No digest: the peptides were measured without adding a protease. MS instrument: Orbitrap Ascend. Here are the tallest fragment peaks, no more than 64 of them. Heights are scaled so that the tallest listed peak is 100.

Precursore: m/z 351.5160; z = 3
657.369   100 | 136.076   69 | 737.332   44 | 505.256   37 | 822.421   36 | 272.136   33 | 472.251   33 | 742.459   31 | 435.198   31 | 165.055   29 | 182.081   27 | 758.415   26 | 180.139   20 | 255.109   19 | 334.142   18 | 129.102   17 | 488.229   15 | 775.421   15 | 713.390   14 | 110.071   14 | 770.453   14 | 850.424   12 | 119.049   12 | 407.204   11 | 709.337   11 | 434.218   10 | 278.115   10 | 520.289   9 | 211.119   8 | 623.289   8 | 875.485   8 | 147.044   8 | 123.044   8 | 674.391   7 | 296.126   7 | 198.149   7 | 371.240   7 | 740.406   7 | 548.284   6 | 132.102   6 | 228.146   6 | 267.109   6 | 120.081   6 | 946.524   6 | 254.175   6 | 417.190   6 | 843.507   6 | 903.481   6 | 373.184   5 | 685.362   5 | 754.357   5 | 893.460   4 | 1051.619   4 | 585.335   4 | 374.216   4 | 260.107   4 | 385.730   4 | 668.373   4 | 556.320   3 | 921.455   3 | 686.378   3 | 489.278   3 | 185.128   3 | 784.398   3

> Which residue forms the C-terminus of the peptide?
M = methionine.

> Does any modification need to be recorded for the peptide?
Modifications to report: none.

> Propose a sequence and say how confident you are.
DRYLARQM [99%]

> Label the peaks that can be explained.
immonium Y = 136.076 | b2-NH3 = 255.109 | y2-H2O = 260.107 | b2 = 272.136 | y2 = 278.115 | a3 = 407.204 | b3-H2O = 417.190 | y3 = 434.218 | b3 = 435.198 | y4-NH3 = 488.229 | y4 = 505.256 | a4 = 520.289 | b4 = 548.284 | b6 = 775.421 | a7 = 875.485 | b7 = 903.481

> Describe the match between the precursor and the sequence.
The m/z calculates to 351.5150, so the error is +2.7 ppm.